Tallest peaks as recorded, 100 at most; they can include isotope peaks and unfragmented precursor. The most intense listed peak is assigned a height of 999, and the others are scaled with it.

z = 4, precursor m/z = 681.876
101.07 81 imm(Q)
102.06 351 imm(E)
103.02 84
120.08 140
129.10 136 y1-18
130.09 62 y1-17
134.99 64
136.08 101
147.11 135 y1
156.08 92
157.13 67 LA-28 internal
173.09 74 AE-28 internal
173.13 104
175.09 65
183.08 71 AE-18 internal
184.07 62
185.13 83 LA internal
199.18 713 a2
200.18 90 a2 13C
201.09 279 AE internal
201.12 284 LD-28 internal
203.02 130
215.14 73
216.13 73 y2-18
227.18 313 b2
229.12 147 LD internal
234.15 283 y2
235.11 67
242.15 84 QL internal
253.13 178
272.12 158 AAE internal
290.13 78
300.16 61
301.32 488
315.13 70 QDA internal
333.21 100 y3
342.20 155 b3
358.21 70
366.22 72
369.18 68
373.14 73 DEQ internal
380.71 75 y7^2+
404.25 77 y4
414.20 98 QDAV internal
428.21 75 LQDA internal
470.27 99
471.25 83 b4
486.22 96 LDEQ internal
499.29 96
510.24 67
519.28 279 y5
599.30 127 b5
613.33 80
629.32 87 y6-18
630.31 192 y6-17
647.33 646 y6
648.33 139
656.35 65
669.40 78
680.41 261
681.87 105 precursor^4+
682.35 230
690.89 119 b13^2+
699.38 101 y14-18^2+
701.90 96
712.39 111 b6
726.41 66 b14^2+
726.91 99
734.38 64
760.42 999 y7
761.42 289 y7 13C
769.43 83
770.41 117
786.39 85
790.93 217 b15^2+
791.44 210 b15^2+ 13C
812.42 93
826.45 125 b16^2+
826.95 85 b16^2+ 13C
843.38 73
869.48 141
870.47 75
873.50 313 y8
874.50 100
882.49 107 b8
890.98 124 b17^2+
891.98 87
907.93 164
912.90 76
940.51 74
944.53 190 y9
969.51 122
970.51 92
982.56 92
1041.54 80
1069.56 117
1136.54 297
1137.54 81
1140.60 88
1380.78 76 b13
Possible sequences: {"LLDEQLAVLRSAAAEAEAILQDAVSK": "confident, 99%"}
Modified residues: none; Monoisotopic mass: 2723.4705 Da; Matched intensity: 62%; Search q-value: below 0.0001; Source protein: Huntingtin-interacting protein 1-related protein (Hip1r, Q9JKY5); Taxon: Mus musculus; Precursor neutral mass: 2723.475 Da; Order not shown by the fragments: A7-V8, L9-A13

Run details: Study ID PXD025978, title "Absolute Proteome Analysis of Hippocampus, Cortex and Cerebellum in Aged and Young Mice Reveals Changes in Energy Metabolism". Sample origin: Mus musculus. Sample details: strain: C57BL/10J; extract: SDS lysate, MED FASP LysC and trypsin digest. The peptides come from proteins digested with trypsin. Acquired on Q Exactive HF with HCD.